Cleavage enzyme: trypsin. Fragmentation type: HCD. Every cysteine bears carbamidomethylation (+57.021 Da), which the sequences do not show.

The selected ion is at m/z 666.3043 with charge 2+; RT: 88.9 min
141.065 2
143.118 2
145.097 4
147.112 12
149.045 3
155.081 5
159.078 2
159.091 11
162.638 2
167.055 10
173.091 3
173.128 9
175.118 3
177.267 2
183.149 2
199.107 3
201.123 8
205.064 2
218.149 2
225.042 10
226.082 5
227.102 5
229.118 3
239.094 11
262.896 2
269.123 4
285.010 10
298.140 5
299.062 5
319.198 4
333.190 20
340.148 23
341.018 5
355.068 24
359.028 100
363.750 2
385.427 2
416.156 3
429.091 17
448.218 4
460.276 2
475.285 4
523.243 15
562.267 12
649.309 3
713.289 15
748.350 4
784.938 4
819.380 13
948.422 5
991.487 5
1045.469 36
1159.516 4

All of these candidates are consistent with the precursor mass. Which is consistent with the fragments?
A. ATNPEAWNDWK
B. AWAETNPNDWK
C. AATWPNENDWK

Answer: A
In terms of matched b and y ions, the counts are 11 for A, 4 for B and 4 for C.

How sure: very high, 99%
Assignments: y8 = 1045.469 | y2 = 333.190 | internal-PEAWND = 713.289 | y8++ = 523.243 | y6 = 819.380 | y1 = 147.112 | y4 = 562.267 | imm. W = 159.091 | internal-PEA = 298.140 | b2-H2O = 155.081 | y7 = 948.422 | a2 = 145.097 | y3 = 448.218 | y5 = 748.350 | y9 = 1159.516 | b3-H2O = 269.123 | internal-WND = 416.156 | b2 = 173.091